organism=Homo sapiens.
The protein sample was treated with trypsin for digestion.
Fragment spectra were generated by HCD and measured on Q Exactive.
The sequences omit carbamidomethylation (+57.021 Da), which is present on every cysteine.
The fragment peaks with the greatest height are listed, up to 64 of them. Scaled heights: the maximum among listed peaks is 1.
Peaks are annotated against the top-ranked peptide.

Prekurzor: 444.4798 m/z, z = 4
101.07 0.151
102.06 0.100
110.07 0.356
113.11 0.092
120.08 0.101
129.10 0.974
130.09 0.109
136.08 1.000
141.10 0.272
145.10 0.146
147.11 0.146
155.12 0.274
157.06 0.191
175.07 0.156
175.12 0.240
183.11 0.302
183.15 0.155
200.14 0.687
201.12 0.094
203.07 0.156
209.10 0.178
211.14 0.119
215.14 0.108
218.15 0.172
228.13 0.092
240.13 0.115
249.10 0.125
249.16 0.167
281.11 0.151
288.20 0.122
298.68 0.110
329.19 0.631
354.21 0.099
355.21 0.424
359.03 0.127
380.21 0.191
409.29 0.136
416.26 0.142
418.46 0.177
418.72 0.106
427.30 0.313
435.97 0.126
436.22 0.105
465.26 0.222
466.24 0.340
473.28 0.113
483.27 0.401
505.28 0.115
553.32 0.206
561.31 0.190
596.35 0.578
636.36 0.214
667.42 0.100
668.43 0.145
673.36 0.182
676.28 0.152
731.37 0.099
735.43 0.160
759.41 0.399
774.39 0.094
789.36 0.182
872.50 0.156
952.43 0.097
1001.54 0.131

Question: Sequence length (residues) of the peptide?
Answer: 15 residues long.

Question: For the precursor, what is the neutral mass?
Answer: The calculation (m/z − 1.00728) × 4 returns 1773.890 Da.

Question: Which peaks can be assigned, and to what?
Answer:
* 101.07 = imm(Q)
* 102.06 = imm(E)
* 110.07 = imm(H)
* 129.10 = y1-H2O
* 130.09 = y1-NH3
* 136.08 = imm(Y)
* 147.11 = y1
* 175.07 = SD-CO internal
* 200.14 = a2
* 201.12 = y2-NH3
* 203.07 = SD internal
* 209.10 = HA internal
* 218.15 = y2
* 228.13 = b2
* 298.68 = y5^2+
* 355.21 = y3
* 380.21 = y6^2+
* 465.26 = y4-H2O
* 466.24 = y4-NH3
* 483.27 = y4
* 596.35 = y5
* 673.36 = y11^2+
* 759.41 = y6
* 774.39 = y13^2+
* 872.50 = y7
* 1001.54 = y8

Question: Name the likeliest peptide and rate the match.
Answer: NLSDSEKELYIQHAK 0.99

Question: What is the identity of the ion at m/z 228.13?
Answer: m/z 228.13 corresponds to b2, i.e. the first 2 residues (NL), charge 1+.

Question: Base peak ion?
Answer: The peak at m/z 136.08 is imm(Y): the immonium ion of tyrosine.